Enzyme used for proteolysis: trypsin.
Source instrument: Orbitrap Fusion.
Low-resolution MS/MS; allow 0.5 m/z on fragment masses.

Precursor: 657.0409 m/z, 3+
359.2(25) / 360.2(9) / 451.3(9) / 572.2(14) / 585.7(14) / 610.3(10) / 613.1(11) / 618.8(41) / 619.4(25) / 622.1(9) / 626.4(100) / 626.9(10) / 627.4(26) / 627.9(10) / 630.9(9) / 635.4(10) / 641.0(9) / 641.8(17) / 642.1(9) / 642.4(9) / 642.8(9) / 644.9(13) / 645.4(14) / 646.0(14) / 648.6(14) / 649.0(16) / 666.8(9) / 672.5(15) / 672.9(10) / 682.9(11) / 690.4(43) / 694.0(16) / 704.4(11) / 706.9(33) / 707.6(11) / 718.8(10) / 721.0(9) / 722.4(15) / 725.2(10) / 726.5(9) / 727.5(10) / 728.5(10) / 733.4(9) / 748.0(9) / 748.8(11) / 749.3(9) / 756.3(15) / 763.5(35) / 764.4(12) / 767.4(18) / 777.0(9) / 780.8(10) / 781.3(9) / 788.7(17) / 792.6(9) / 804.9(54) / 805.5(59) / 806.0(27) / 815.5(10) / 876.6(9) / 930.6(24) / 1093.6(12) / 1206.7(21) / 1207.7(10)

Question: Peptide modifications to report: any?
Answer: Yes, namely a TMTpro tag on the N-terminus.

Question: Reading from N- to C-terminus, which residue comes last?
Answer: Arginine, written R.

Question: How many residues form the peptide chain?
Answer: Residue count: 12.

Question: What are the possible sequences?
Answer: (+304.21)-YWLYYLHPILQR, confident, 98%

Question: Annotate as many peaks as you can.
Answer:
626.4,y5+
763.5,y6+
930.6,b4+
1206.7,b6+
767.4,b3+
672.5,b7++
764.4,y6+ M+1
1093.6,b5+
1207.7,b6+ M+1
721.0,b8++
876.6,y7+